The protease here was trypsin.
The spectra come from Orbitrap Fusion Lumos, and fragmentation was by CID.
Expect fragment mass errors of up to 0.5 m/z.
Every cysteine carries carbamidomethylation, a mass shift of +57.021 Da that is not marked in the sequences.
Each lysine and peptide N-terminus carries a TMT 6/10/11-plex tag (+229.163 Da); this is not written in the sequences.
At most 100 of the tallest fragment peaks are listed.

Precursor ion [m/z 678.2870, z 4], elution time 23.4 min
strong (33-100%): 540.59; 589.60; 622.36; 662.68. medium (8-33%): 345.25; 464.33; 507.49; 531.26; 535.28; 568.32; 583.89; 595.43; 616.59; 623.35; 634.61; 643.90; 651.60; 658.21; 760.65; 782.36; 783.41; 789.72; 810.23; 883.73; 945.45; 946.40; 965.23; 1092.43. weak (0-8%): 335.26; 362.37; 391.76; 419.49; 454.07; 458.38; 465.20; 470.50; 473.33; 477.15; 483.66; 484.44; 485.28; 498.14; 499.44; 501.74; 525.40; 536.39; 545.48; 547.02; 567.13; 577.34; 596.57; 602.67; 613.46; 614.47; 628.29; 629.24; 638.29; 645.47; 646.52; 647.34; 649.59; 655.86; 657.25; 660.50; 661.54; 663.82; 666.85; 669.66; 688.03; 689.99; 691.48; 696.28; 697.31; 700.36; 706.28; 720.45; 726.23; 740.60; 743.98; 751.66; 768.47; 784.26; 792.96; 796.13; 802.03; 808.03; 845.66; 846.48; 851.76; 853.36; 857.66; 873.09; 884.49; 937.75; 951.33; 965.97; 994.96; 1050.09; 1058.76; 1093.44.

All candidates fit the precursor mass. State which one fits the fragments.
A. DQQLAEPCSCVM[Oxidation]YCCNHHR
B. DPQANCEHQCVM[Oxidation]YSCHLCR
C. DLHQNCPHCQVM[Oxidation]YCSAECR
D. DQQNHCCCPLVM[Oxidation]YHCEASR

DLHQNCPHCQVM[Oxidation]YCSAECR (C).

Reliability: very strong, 99%
Marked peaks: 335.26 (y2) | 464.33 (y3) | 535.28 (y4) | 622.36 (y5) | 782.36 (y6) | 945.45 (y7) | 1092.43 (y8) | 789.72 (y18+++) | 345.25 (b1) | 458.38 (b2) | 595.43 (b3) | 616.59 (b8++) | 760.65 (b10++) | 507.49 (b10+++) | 810.23 (b11++) | 540.59 (b11+++) | 883.73 (b12++) | 589.60 (b12+++) | 965.23 (b13++) | 643.90 (b13+++) | 465.20 (y3 isotope) | 536.39 (y4 isotope) | 596.57 (b3 isotope) | 623.35 (y5 isotope) | 783.41 (y6 isotope) | 946.40 (y7 isotope) | 1093.44 (y8 isotope)